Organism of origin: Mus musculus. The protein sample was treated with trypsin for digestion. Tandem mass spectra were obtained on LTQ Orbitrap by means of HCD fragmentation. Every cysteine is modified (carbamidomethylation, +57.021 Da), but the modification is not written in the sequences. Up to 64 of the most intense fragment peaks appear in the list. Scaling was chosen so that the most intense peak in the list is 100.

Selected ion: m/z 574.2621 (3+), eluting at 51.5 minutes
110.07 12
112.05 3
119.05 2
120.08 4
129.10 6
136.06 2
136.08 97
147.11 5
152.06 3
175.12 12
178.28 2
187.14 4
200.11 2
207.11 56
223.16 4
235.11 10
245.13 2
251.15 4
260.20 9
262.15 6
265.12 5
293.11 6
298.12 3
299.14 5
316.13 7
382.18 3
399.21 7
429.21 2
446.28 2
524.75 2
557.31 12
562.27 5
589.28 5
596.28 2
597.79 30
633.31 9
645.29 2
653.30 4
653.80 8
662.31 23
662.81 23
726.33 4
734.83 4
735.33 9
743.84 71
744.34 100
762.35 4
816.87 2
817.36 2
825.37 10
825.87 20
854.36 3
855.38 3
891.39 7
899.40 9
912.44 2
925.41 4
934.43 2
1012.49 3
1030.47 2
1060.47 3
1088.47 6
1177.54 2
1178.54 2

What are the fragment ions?
175.12 (y1) | 262.15 (y2) | 399.21 (y3) | 200.11 (y3 2+) | 562.27 (y4) | 633.31 (y5) | 762.35 (y6) | 891.39 (y7) | 597.79 (y9 2+) | 662.31 (y10 2+) | 743.84 (y11 2+) | 825.37 (y12 2+) | 235.11 (b2) | 1088.47 (b8) | 245.13 (y2-NH3) | 382.18 (y3-NH3) | 744.34 (y6-H2O) | 1030.47 (y8-NH3) | 1177.54 (y9-NH3) | 589.28 (y9-NH3 2+) | 653.30 (y10-H2O 2+) | 653.80 (y10-NH3 2+) | 734.83 (y11-H2O 2+) | 735.33 (y11-NH3 2+) | 207.11 (a2) | 1060.47 (a8) | 265.12 (int YE-CO) | 293.11 (int YE) | 596.28 (int YEFR) | 110.07 (immonium H) | 120.08 (immonium F) | 136.08 (immonium Y) | 662.81 (y10 2+ M+1) | 825.87 (y12 2+ M+1) | 1178.54 (y9-NH3 M+1)

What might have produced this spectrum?
AYYEFREEAYHSR [99%]

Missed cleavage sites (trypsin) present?
1 in total, after R6.

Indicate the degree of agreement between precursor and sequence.
m/z (calc) = 574.2620; error = +0.2 ppm.

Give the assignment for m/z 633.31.
m/z 633.31 is identified as y5, representing the last 5 residues (AYHSR), charge 1+.

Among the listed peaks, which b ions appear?
b2 and b8.